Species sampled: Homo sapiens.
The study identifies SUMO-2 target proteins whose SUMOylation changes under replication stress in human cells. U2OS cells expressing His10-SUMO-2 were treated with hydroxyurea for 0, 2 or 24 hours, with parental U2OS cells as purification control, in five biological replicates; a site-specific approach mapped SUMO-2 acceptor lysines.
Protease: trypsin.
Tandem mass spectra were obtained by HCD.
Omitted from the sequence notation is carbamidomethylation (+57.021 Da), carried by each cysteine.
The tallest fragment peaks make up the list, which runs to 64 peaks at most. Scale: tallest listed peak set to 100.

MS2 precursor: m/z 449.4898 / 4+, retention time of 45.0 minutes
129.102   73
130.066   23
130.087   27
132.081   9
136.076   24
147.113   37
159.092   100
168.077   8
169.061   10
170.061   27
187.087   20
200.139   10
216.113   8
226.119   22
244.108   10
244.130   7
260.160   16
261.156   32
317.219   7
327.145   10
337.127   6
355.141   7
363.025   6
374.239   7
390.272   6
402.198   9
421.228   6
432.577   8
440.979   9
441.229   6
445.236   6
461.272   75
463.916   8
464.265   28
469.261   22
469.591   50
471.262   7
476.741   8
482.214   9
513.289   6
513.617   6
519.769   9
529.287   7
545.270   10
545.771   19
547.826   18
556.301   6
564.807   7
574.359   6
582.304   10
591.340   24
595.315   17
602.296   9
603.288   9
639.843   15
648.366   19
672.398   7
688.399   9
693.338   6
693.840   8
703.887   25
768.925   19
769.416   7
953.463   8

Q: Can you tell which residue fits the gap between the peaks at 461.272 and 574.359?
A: The two peaks differ by 113.087; this matches leucine or isoleucine (L/I), residue mass 113.084.

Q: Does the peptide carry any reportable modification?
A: None to report.

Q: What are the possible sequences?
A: QGWQNSIRHNLSLNK
Match confidence: 99%

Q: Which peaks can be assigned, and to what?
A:
159.092	immonium W
461.272	y4
129.102	y1-18
147.113	y1
261.156	y2
130.087	y1-17
591.340	y10^2
648.366	y11^2
547.826	y9^2
639.843	y11-17^2
169.061	b2-17
244.108	int(GW)
545.270	b9-18^2
688.399	y6
482.214	b4-18
602.296	b10-18^2
216.113	int(GW-28)
168.077	b2-18
476.741	b8-18^2
953.463	b8-17
432.577	y11^3
374.239	y3
244.130	y2-17
355.141	b3-17
445.236	precursor-17^4
574.359	y5
556.301	y14^3